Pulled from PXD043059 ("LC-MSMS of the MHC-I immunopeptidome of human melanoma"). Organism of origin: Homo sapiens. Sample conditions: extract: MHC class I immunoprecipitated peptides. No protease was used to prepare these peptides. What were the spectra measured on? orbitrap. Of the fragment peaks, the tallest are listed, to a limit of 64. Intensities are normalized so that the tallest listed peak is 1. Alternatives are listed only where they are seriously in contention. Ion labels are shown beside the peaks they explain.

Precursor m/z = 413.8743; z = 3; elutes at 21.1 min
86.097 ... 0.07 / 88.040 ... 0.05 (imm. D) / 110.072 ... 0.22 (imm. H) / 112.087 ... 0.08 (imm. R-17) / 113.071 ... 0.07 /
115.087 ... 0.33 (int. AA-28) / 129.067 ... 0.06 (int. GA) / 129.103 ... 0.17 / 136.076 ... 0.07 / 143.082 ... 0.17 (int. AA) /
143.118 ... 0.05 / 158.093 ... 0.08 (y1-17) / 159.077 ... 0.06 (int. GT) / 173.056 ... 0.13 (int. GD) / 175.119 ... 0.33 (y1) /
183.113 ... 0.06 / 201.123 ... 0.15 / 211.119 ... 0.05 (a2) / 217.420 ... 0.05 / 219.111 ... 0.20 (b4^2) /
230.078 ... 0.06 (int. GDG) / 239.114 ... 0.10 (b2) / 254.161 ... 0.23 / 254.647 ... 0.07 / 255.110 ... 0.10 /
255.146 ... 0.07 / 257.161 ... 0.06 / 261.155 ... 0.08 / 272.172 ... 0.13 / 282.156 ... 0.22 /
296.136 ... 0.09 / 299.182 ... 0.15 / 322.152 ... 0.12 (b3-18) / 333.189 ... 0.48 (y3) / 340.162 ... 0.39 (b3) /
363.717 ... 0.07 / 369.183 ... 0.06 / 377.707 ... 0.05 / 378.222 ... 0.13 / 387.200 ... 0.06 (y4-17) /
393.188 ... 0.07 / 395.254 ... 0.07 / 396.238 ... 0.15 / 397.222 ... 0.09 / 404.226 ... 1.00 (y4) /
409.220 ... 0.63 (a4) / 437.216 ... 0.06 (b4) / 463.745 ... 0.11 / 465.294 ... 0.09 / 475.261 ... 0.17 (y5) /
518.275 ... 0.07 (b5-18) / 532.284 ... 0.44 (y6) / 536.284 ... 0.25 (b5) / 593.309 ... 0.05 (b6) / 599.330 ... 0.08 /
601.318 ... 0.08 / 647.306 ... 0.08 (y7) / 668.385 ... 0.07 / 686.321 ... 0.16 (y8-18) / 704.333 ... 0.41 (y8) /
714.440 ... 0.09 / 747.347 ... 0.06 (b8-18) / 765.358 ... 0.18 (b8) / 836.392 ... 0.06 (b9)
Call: HTTPVGDGAAGTR
ID confidence: near certain
Modifications: none | Calculated mass: 1238.6004 Da | Share of listed intensity explained: 68% | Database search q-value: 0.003 | Neutral mass: 1238.601 Da | Residues the ladder does not order: H1-T2, G11-T12